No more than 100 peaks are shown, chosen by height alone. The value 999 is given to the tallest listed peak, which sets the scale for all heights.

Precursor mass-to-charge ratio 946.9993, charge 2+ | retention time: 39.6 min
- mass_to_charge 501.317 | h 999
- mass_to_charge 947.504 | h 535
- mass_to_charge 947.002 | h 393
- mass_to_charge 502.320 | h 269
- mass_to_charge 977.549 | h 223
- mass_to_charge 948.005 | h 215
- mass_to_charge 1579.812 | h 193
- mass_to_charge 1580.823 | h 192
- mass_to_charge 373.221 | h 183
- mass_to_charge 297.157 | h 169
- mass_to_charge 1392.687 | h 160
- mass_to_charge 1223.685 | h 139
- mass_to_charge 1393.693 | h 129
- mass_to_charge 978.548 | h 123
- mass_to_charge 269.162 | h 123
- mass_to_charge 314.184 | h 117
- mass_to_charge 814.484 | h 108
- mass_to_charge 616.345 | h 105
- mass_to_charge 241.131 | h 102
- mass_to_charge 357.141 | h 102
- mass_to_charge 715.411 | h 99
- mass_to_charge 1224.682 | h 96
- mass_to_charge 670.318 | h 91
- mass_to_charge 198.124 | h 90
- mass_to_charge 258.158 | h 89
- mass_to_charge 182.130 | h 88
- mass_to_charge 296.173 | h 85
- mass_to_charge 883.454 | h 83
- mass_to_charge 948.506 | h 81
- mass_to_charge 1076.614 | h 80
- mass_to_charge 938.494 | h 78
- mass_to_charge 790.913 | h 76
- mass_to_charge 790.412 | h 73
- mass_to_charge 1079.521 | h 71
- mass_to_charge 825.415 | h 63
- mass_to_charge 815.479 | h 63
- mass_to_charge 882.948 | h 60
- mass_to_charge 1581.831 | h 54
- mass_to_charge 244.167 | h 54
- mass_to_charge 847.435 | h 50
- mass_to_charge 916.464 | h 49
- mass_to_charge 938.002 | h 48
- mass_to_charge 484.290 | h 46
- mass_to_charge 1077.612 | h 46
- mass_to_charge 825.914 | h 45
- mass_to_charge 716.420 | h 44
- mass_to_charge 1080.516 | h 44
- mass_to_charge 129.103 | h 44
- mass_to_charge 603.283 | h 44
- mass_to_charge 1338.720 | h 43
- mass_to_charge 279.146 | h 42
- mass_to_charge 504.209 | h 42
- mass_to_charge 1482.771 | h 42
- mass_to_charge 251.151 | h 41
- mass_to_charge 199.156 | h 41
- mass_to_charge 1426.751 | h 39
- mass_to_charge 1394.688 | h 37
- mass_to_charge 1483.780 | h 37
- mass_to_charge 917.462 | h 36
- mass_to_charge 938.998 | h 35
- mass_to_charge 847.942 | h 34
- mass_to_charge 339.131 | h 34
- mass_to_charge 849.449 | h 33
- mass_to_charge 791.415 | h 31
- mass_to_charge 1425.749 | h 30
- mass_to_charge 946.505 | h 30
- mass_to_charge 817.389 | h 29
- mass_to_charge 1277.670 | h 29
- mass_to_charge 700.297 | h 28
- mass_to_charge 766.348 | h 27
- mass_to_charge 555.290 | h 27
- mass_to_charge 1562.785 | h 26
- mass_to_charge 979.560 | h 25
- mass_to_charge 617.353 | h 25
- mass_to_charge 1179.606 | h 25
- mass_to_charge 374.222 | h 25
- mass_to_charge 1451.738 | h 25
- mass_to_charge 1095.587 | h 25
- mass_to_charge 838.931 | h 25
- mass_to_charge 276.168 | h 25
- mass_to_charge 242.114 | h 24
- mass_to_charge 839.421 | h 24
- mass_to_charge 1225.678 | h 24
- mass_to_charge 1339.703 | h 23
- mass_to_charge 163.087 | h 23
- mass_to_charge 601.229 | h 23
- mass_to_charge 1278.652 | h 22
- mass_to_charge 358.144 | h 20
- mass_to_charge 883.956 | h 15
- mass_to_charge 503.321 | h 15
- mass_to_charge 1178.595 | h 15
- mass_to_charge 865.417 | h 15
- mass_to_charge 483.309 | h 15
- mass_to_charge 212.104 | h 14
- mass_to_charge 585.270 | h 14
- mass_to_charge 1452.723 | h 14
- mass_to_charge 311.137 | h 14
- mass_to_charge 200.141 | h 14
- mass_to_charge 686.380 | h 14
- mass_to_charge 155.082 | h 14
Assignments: 129.10 y1-H2O, 155.08 internal-PG, 182.13 b2-H2O, 200.14 b2, 212.10 internal-NP, 242.11 internal-PGS, 244.17 y2, 258.16 internal-TR, 296.17 b3-H2O, 297.16 b3-NH3, 314.18 b3, 357.14 internal-PGSD, 358.14 internal-PGSD iso1, 483.31 y4-H2O, 484.29 y4-NH3, 501.32 y4, 502.32 y4 iso1, 503.32 y4 iso2, 504.21 internal-PGSDF, 555.29 b6, 603.28 internal-PGSDFV, 616.35 y5, 617.35 y5 iso1, 670.32 b7, 715.41 y6, 716.42 y6 iso1, 790.41 y14²⁺, 790.91 y14²⁺ iso1, 791.42 y14²⁺ iso2, 814.48 y7, 817.39 b8, 825.42 b15²⁺, 825.91 b15²⁺ iso1, 838.93 y15-NH3²⁺, 847.44 y15²⁺, 847.94 y15²⁺ iso1, 882.95 y16²⁺, 883.45 y16²⁺ iso1, 883.96 y16²⁺ iso2, 916.46 b9, 917.46 b9 iso1, 938.00 prec-H2O²⁺, 938.49 prec-NH3²⁺, 939.00 prec-NH3²⁺ iso1, 947.00 prec²⁺, 947.50 prec²⁺ iso1, 948.01 prec²⁺ iso2, 948.51 prec²⁺ iso3, 977.55 y8, 978.55 y8 iso1, 979.56 y8 iso2, 1076.61 y9, 1077.61 y9 iso1, 1079.52 b10, 1080.52 b10 iso1, 1178.60 b11, 1223.69 y10, 1224.68 y10 iso1, 1225.68 y10 iso2, 1277.67 b12, 1338.72 y11, 1392.69 b13, 1393.69 b13 iso1, 1394.69 b13 iso2, 1425.75 y12, 1426.75 y12 iso1, 1482.77 y13, 1483.78 y13 iso1, 1562.79 y14-NH3, 1579.81 y14, 1580.82 y14 iso1, 1581.83 y14 iso2
Call: KANPGSDFVYVVDTRPK (confidence 0.99)
Formula: C85H133N23O26
Precursor mass error: +2.6 ppm
Backbone bonds with an ion: 14 of 16
Protein match: Phosphatidylinositol-3-phosphate phosphatase MTMR7 (MTMR7, Q9Y216)
Location: 228-244
Residues whose order the peaks leave open: T14-R15, P16-K17

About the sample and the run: The biological source of the sample is Homo sapiens. The protease here was trypsin. The spectra were recorded with HCD fragmentation.